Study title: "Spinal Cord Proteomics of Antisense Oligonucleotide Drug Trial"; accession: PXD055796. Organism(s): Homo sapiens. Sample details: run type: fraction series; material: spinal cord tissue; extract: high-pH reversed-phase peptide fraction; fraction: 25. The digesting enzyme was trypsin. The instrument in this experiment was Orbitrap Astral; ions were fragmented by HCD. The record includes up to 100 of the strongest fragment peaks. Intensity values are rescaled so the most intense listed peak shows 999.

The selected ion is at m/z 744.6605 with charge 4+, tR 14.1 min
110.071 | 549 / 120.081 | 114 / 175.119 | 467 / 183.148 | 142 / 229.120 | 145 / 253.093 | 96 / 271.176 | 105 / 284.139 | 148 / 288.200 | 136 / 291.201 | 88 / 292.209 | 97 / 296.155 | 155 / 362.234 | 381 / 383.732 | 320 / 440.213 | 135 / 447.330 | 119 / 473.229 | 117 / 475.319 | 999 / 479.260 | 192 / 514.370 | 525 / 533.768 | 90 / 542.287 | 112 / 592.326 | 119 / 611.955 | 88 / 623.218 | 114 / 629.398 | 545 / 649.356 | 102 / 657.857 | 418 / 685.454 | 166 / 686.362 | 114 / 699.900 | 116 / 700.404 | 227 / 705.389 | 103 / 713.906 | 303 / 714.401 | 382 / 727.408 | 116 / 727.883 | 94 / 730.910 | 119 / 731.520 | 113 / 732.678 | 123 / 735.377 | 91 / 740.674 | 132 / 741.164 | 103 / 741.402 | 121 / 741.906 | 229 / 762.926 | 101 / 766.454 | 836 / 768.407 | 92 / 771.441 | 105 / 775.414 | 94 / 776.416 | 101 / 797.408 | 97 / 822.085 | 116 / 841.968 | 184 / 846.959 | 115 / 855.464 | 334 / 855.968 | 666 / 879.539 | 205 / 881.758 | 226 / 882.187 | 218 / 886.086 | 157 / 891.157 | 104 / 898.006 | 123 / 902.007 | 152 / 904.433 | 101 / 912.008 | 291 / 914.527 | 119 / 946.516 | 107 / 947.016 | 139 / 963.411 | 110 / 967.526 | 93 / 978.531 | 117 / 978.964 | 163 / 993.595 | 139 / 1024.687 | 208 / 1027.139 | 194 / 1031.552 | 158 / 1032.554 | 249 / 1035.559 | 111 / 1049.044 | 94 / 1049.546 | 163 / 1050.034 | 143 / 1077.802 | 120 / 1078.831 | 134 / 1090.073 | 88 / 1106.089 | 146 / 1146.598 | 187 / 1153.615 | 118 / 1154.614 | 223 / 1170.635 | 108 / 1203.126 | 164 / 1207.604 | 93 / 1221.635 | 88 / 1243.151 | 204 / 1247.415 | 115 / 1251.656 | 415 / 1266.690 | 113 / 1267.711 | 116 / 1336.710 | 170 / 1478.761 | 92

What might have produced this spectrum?
[TMTpro]-GIPLNDQDRIPWLC[Carbamidomethyl]NLHDILLR
Estimated confidence: confident, 99%

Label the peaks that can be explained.
immonium H	110.071
y1	175.119
y2-NH3	271.176
y2	288.200
b1	362.234
y6 2+	383.732
internal PLND	440.213
a2	447.330
b2	475.319
internal LHDI	479.260
y4	514.370
y5	629.398
b4	685.454
b10-NH3 2+	705.389
b10 2+	713.906
b10 2+ 13C	714.401
y6	766.454
y12 2+	775.414
b12-NH3 2+	846.959
b12 2+	855.464
b12 2+ 13C	855.968
y7	879.539
b13 2+	912.008
b6	914.527
y15 2+	967.526
y8	993.595
y16 2+	1031.552
b15 2+	1049.044
b15 2+ 13C	1049.546
y9	1153.615
y10	1266.690